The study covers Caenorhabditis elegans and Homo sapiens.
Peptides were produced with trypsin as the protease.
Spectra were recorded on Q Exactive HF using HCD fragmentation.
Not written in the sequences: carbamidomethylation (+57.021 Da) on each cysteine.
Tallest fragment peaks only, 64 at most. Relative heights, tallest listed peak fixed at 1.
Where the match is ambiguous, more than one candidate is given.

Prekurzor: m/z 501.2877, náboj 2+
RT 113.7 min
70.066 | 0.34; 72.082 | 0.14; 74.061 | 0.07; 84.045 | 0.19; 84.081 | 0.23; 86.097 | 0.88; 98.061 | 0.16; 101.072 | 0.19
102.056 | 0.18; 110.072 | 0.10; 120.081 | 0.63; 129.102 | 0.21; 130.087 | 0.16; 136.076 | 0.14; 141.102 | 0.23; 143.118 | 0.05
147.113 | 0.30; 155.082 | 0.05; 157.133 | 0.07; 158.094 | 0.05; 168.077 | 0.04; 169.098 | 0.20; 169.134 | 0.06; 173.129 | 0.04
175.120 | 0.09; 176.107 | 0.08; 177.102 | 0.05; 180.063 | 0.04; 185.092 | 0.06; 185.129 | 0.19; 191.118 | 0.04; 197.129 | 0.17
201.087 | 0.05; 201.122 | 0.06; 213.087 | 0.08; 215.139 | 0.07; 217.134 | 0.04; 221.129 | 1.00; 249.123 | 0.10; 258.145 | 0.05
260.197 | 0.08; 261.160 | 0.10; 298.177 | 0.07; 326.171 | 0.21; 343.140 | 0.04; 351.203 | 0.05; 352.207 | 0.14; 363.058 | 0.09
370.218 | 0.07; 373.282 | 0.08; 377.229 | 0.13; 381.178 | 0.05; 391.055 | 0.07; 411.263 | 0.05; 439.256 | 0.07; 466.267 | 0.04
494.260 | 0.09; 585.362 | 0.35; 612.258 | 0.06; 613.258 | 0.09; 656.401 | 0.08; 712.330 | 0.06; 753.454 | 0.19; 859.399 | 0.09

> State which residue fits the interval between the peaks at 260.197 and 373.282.
A residue mass of 113.084, that of leucine or isoleucine (L/I), matches the observed gap of 113.085.

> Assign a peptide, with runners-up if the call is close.
TFPAPDLLK
Assignment confidence: 0.99

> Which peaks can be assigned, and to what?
{"imm P": 70.066, "a1": 74.061, "imm K-17": 84.081, "imm L/I": 86.097, "imm F": 120.081, "y1-18": 129.102, "y1-17": 130.087, "int PA-28": 141.102, "y1": 147.113, "int PA": 169.098, "int PD-28": 185.092, "int PD": 213.087, "a2": 221.129, "b2": 249.123, "y2": 260.197, "int PDL": 326.171, "y3": 373.282, "y7(2+)": 377.229, "int PAPD": 381.178, "int PDLL": 439.256, "int PAPDL": 494.260, "y5": 585.362, "y6": 656.401, "y7": 753.454}

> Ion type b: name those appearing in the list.
b2.